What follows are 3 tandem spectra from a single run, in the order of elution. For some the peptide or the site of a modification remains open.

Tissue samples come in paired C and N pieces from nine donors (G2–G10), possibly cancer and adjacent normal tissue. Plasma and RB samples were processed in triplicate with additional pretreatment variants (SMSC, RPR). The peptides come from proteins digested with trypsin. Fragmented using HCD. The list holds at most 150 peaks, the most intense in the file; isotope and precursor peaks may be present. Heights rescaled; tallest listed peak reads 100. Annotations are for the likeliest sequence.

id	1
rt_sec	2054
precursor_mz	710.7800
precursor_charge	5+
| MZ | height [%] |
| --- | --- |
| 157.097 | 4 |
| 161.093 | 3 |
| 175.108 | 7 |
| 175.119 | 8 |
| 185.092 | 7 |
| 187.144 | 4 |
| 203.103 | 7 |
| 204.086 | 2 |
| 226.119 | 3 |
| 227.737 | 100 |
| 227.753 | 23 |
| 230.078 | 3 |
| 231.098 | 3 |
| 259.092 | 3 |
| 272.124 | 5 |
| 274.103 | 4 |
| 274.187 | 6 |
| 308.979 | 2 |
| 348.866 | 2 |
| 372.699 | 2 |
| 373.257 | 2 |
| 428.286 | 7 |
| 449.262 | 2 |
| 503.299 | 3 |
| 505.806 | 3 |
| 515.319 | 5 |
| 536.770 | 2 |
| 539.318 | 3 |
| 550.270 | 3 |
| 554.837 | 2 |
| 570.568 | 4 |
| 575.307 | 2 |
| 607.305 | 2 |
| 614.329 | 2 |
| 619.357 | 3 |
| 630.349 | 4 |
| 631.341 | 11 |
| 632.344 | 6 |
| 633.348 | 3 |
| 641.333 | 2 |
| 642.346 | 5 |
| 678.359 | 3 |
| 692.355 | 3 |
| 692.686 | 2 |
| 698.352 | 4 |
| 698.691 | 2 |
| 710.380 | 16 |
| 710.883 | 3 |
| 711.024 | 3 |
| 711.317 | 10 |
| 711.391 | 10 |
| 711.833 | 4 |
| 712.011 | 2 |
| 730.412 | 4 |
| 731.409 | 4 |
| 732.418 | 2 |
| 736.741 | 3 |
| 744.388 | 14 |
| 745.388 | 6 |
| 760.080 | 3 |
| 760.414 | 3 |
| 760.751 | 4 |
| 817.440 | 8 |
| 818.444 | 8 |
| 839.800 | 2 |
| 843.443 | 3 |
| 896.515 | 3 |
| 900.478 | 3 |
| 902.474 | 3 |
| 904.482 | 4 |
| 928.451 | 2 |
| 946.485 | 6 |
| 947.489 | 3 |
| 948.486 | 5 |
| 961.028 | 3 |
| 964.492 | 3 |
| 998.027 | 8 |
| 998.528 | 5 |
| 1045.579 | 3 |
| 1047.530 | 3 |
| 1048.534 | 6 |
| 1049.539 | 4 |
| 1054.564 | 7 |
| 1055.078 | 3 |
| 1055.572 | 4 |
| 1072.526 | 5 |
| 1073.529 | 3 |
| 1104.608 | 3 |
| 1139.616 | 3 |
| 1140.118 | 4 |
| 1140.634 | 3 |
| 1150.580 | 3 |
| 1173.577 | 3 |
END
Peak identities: a2 161.093; int(GDG) 230.078; int(DGV) 272.124; int(TGD) 274.103; y7^2 372.699; y4 428.286; y5 515.319; y11^2 536.770; b10^2 554.837; b11^2 619.357; y6 630.349; y7 744.388; y7 iso1 745.388; b21^3 760.080; b21^3 iso1 760.414; b21^3 iso2 760.751; y8 843.443; b8 896.515; y9 900.478; b18^2 998.027; b18^2 iso1 998.528; b19-H2O^2 1045.579; b19^2 1054.564; y11 1072.526; y11 iso1 1073.529; b21^2 1139.616; b21^2 iso1 1140.118; y12 1173.577
Peptide: TSPQQKLIIVEGC[Carbamidomethyl]QRQGAIVAVTGDGVNDSPALK 0.90
Formula: C151H257N45O51S | Order taken from the database: T1-I8, I9-V10, G12-A18, V20-A21, G24-D25, P31-K34

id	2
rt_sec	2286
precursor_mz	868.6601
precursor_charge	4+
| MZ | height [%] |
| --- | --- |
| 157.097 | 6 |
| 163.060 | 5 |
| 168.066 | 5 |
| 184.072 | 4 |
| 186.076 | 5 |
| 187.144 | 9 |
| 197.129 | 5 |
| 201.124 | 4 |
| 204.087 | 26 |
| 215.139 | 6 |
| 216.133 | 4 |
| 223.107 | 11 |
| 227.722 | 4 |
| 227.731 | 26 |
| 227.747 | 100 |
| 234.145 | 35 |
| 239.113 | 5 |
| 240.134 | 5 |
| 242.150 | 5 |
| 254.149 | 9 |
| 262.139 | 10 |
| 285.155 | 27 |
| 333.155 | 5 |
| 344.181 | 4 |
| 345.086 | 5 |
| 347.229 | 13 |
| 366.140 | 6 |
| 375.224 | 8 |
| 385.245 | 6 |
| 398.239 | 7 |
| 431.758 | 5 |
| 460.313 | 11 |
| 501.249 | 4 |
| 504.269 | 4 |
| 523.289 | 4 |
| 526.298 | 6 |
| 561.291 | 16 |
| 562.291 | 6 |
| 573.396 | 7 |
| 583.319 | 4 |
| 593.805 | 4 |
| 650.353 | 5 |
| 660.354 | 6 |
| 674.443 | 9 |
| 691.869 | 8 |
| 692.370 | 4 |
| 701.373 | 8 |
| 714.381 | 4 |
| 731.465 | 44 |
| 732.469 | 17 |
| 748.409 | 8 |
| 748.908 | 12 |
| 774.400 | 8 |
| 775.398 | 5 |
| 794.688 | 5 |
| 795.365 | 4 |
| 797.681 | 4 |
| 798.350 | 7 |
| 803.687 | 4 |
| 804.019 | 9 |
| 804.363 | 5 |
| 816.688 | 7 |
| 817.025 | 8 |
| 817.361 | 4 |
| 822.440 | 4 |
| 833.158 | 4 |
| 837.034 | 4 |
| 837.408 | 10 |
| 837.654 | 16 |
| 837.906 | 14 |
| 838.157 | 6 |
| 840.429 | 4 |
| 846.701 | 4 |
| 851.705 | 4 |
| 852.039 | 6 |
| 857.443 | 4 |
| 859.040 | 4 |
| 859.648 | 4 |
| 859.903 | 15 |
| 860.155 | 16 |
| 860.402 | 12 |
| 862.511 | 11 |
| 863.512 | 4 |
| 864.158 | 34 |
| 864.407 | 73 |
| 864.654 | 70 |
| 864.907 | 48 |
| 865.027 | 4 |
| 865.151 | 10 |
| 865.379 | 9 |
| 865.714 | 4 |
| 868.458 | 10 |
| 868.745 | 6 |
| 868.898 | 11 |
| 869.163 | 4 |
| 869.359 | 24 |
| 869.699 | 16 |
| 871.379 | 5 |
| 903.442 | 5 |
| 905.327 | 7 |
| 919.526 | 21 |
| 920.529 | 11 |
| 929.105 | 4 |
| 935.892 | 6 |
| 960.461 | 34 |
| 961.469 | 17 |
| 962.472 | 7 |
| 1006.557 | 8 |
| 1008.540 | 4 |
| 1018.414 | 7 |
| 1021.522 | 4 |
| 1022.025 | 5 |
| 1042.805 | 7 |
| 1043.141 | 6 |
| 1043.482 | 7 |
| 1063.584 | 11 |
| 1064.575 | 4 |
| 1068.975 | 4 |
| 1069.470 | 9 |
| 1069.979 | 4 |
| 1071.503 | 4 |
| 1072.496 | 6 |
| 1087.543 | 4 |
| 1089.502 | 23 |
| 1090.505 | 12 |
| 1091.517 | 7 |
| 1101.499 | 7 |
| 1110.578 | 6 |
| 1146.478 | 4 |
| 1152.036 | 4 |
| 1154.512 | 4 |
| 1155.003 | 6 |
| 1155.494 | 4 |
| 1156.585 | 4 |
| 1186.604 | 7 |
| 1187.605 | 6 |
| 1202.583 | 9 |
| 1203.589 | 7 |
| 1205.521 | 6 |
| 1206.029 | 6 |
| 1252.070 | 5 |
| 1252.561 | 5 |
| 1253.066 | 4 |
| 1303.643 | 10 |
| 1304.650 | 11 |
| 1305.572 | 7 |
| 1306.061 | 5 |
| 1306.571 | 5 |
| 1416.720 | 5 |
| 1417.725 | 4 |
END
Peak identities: y2-H2O 216.133; y2 234.145; b2-H2O 240.134; int(QGF) 333.155; y3 347.229; int(GTLL) 385.245; y8^2 431.758; y4 460.313; y11-H2O^2 523.289; y5 573.396; y6 674.443; y7 731.465; y7 iso1 732.469; b22^3 803.687; b22^3 iso1 804.019; b24^3 851.705; b24^3 iso1 852.039; y8 862.511; y8 iso1 863.512; prec-H2O^4 864.158; prec-NH3^4 864.407; prec-NH3^4 iso1 864.654; prec-NH3^4 iso2 864.907; prec-NH3^4 iso3 865.151; y9 919.526; y9 iso1 920.529; y10 1006.557; y11 1063.584; b18^2 1068.975; b18^2 iso1 1069.470; b18^2 iso2 1069.979; b21^2 1154.512; b25^2 1305.572
Peptide: KESESC[Carbamidomethyl]DC[Carbamidomethyl]LQGFQLTH[Oxidation]SLGGGTGSGMGTLLISK 0.90
Formula: C143H235N41O53S3 | Order taken from the database: K1-L18, S32-K33
Apparently also in the isolation window: GVQIQTSSSQAVLTLEGENVGELDK/3 at m/z 868.11, with b2 157.097; y2 262.139; b3 285.155; y3 375.224; b4 398.239; y4 504.269; b5 526.298; y5 561.291; y6 660.354; b7 714.381; y7 774.400; y8 903.442; y9 960.461; b11 1087.543; y10 1089.502; b12 1186.604; y11 1202.583; y12 1303.643; y13 1416.720

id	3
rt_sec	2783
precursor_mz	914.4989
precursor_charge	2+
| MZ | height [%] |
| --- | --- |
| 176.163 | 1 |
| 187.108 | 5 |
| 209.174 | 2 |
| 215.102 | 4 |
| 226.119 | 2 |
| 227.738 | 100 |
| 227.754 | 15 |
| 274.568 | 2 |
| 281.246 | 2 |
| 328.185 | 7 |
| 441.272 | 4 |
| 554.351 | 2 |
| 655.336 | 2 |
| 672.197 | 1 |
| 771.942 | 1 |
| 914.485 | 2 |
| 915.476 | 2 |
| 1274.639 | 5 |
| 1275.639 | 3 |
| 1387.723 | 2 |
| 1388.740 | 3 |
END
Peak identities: a2 187.108; b2 215.102; b3 328.185; b4 441.272; b5 554.351; y13 1274.639; y13 iso1 1275.639; y14 1387.723
Peptide: DVLILGGGDGGILC[Carbamidomethyl]EIVK 0.60